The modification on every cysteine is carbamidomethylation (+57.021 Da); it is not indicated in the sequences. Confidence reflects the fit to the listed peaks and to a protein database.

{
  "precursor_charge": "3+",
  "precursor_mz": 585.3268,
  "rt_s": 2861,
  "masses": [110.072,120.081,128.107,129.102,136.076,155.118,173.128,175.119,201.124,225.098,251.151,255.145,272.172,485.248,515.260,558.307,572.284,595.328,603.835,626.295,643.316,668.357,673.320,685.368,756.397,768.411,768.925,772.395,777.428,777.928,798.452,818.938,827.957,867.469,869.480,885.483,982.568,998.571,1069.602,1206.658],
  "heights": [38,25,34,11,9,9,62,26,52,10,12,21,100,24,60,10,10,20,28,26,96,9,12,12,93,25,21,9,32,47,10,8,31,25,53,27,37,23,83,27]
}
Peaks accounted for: 175.119 y1+ +R, 272.172 y2+ +P, 515.260 y4+ +NE, 643.316 y5+ +Q, 756.397 y6+ +I, 869.480 y7+ +I, 982.568 y8+ +L, 1069.602 y9+ +S, 1206.658 y10+ +H, 603.835 y10++, 777.428 y13++ +SFL, 827.957 y14++ +T, 201.124 b2+ +VT, 685.368 b6+, 772.395 b7+ +S, 885.483 b8+ +L, 998.571 b9+ +I, 255.145 y2-NH3+, 626.295 y5-NH3+, 595.328 y10-NH3++, 768.411 y13-H2O++, 818.938 y14-H2O++, 867.469 b8-H2O+, 173.128 a2+, 225.098 internal-HS, 251.151 internal-LH, 485.248 internal-SFLH, 110.072 immonium H, 120.081 immonium F, 777.928 y13++ isotope
Candidate: VTSFLHSLIIQNEPR (confident, 99%)
Molecular formula: C79H128N22O23 | Share of listed intensity explained: 89% | Bond coverage: 11 of 14 | From protein: F-box only protein 4 (FBXO4, Q9UKT5) | Location: 164-178 | Taxon: Homo sapiens | Stretches of unproven order: S3-L5, N12-E13

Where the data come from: Organism of origin: Homo sapiens. Ion dissociation was performed by HCD.